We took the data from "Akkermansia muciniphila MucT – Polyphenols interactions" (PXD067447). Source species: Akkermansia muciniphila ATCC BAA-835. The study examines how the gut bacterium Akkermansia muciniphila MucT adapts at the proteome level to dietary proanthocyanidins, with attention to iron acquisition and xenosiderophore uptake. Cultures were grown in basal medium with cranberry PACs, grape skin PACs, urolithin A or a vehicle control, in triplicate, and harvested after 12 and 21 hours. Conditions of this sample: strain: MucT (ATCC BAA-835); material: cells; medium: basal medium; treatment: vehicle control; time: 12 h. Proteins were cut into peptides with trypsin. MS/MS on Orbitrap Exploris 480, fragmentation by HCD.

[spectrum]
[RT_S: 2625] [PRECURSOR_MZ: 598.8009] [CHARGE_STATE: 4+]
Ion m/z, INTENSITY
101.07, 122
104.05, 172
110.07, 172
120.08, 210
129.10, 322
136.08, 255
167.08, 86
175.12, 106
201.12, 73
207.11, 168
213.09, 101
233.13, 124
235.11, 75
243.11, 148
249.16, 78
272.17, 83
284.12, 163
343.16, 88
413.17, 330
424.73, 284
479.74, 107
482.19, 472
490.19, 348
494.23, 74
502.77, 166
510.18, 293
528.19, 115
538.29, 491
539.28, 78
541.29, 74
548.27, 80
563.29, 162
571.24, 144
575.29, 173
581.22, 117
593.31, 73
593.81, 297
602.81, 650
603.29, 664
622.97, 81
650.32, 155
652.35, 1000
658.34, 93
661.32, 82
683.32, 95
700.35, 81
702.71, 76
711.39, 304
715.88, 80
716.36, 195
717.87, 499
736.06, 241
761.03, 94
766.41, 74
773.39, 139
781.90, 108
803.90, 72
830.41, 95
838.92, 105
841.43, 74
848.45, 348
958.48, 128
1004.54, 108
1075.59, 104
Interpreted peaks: 175.12 (y1), 541.29 (y4), 711.39 (y6), 848.45 (y7), 424.73 (y7++), 1004.54 (y9), 502.77 (y9++), 1075.59 (y10), 538.29 (y10++), 602.81 (y11++), 652.35 (y12++), 717.87 (y13++), 781.90 (y14++), 838.92 (y15++), 490.19 (b4), 603.29 (b5), 716.36 (b6), 830.41 (b7), 958.48 (b8), 593.81 (y11-H2O++), 773.39 (y14-NH3++), 539.28 (b5-CH4SO), 766.41 (b7-CH4SO), 233.13 (a2), 575.29 (a5), 243.11 (internal-NQ), 343.16 (internal-IND), 101.07 (Imm-Q), 104.05 (Imm-M), 110.07 (Imm-H)
Suggested sequence: M[+15.9949]INDLINQMVEAGVHLGHQTR [99%]
Modified residues: oxidation on M1
Molecular formula: C100H166N32O32S2
Theoretical neutral mass: 2391.1787 Da
Precursor error: -1.8 ppm
Matched intensity: 61%
Bonds covered: 13 of 20
Order taken from the database: M1-D4, G13-V14, L16-G17, H18-T20